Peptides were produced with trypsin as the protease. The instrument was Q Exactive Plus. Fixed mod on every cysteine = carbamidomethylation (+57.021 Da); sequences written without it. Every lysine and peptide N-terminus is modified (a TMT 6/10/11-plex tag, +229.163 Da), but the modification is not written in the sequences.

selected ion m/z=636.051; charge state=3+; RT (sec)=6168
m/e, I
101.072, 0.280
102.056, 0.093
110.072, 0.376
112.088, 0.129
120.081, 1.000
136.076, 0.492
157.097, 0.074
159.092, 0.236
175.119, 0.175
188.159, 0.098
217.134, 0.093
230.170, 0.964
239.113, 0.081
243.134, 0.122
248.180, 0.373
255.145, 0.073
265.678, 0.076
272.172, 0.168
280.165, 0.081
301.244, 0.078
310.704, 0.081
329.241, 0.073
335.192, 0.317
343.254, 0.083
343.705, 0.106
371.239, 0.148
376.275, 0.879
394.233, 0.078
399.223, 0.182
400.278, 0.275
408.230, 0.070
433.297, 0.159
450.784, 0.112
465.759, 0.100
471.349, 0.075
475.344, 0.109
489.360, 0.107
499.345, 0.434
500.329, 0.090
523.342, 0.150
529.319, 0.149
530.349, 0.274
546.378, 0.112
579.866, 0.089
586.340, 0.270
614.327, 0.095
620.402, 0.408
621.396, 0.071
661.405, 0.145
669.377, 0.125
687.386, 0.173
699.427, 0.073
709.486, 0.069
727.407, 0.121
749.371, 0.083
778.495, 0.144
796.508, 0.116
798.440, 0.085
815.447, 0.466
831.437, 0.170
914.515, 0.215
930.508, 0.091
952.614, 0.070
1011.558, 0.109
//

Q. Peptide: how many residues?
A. A total of 16 residues.

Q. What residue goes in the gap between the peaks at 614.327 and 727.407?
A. The match is leucine or isoleucine (L/I): gap 113.080, residue mass 113.084.

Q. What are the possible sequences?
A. LGVPLSVGVQLQDVPR, secure, 99%

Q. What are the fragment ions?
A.
y1 +R 175.119
y2 +P 272.172
y3 +V 371.239
y5 +QD 614.327
y6 +L 727.407
y9 +GVQ 1011.558
b1 +L 343.254
b2 +G 400.278
b3 +V 499.345
b5 +PL 709.486
b6 +S 796.508
b8 +VG 952.614
y2-NH3 255.145
b6-H2O 778.495
a3 471.349
imm Q 101.072
imm R-NH3 112.088
cleaved tag 230.170

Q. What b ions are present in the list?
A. b1, b2, b3, b5, b6 and b8.

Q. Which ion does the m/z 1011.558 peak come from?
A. The signal at m/z 1011.558 is annotated y9: the last 9 residues (GVQLQDVPR), charge 1+.

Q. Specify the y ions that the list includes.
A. y1, y2, y3, y5, y6 and y9.

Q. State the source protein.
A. C4a anaphylatoxin (LOC481722, A0A8P0PB17), residues 186 to 201; the same sequence is also encoded elsewhere (other genes: 1).